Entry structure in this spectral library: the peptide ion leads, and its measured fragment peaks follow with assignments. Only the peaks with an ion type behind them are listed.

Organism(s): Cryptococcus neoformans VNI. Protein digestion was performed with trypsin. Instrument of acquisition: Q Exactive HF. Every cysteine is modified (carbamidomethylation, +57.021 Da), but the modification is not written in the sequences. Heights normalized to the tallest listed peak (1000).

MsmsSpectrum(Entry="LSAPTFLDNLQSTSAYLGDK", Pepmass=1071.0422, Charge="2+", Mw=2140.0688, mz=[70.07, 86.10, 147.11, 183.11, 201.12, 254.15, 262.14, 319.16, 328.17, 346.18, 432.24, 452.25, 459.26, 574.29, 595.31, 599.32, 617.33, 666.34, 730.41, 753.38], intensity=[171, 169, 235, 168, 107, 165, 156, 1000, 113, 199, 634, 106, 133, 124, 303, 257, 164, 113, 99, 114], annotation=["imm(P)", "imm(L/I)", "y1", "b2-H2O", "b2", "b3-H2O", "y2", "y3", "PTF-H2O internal", "PTF internal", "y4", "b5-H2O", "PTFL internal", "PTFLD internal", "y5", "b6-H2O", "b6", "y6", "b7", "y7"])
Match confidence: 0.99

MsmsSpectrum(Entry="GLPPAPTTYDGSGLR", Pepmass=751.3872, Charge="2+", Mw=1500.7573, mz=[70.07, 86.10, 136.08, 143.12, 171.11, 175.12, 195.11, 266.15, 268.17, 288.20, 365.22, 408.26, 436.26, 489.28, 617.81, 666.33], intensity=[404, 32, 173, 69, 42, 49, 18, 188, 67, 17, 20, 27, 71, 57, 20, 1000], annotation=["imm(P)", "imm(L/I)", "imm(Y)", "a2", "b2", "y1", "PP internal", "PPA internal", "b3", "y2", "b4", "a5", "b5", "y5", "y12²⁺", "y13²⁺"])
Match confidence: 0.99